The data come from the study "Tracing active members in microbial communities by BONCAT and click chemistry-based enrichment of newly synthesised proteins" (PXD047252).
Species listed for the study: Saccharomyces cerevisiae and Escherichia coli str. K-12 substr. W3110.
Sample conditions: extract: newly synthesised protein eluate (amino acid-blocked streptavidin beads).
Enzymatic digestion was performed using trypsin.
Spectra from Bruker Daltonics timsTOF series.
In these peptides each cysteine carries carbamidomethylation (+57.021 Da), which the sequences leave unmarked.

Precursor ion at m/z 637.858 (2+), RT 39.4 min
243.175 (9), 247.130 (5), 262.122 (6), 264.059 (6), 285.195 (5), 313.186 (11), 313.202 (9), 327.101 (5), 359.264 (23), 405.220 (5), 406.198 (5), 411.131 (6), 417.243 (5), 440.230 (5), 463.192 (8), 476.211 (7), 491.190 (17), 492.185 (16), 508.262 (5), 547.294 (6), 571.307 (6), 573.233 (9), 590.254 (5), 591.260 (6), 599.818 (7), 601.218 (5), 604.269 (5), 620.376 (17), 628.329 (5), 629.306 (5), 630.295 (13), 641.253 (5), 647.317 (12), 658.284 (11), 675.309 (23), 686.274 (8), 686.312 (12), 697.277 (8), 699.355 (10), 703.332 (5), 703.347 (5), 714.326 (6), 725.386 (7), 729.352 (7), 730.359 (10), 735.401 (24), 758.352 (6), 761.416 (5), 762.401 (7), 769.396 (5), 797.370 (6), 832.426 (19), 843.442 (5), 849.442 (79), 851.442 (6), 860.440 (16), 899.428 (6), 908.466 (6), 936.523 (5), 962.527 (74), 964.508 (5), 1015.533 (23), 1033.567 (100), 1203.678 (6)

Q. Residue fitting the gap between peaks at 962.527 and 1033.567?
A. The spacing comes out at 71.040. That corresponds to alanine (A), residue mass 71.037.

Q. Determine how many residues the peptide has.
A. It has 12 residues.

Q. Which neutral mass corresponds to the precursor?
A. Taking the proton mass 1.00728 off the m/z and then multiplying by 2 gives 1273.701 Da.

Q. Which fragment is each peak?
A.
mz,ion
359.26,y3
620.38,y5
735.40,y6
849.44,y7
962.53,y8
1033.57,y9
1203.68,y11
313.19,b4
1015.53,b10
832.43,y7-NH3
899.43,b9-NH3
476.21,internal-DNFV
491.19,internal-NDNF

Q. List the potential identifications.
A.
- AGIALNDNFVKL [99%]

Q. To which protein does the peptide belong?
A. Glyceraldehyde-3-phosphate dehydrogenase A (gapA, P0A9B4, Escherichia coli), residues 297 to 308.